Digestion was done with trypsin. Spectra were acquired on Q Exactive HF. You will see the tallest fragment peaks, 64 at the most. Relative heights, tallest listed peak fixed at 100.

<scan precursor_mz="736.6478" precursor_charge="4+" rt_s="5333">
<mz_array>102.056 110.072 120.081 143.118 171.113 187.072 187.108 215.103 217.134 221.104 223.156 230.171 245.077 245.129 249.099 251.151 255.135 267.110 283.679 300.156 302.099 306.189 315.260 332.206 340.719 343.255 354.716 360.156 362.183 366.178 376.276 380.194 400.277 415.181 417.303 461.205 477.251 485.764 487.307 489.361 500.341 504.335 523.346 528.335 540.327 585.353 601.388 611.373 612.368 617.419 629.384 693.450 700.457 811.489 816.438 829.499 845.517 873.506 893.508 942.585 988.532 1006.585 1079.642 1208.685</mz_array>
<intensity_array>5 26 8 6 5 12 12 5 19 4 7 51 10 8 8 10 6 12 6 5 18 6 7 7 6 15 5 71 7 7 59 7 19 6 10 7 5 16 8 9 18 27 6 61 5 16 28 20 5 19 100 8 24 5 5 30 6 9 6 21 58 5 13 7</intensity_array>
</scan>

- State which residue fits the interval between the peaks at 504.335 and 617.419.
  The gap is 113.084, which matches leucine or isoleucine (L/I), residue mass 113.084.

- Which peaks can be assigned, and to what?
  102.056: imm E
110.072: imm H
120.081: imm F
143.118: internal-VA-CO
171.113: internal-VA
187.072: internal-AD
187.108: internal-DV-CO
215.103: internal-DV
217.134: internal-PF-CO
223.156: internal-HL-CO
230.171: cleaved tag
245.077: internal-DE
245.129: internal-PF
249.099: internal-EH-H2O
251.151: internal-HL
267.110: internal-EH
300.156: internal-EGL
302.099: internal-DEG
315.260: a(1)
343.255: b(1)
360.156: internal-PFD
362.183: internal-EHL-H2O
366.178: internal-VEH
376.276: y(1)
380.194: internal-EHL
400.277: b(2)
415.181: internal-VADE
461.205: internal-TPFD
487.307: y(2)-NH3
500.341: a(3)
504.335: y(2)
528.335: b(3)
601.388: a(4)
611.373: b(4)-H2O
617.419: y(3)
629.384: b(4)
700.457: y(4)-CH4SO
829.499: y(5)-CH4SO
873.506: b(6)
942.585: y(6)-CH4SO
988.532: b(7)
1006.585: y(6)
1079.642: y(7)-CH4SO
1208.685: y(8)-CH4SO

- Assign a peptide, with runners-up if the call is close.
  * [TMT6plex]-LGQTPFDVADEGLVEHLEM[Oxidation]LQK[TMT6plex], 0.99

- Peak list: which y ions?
  y1, y2, y3 and y6.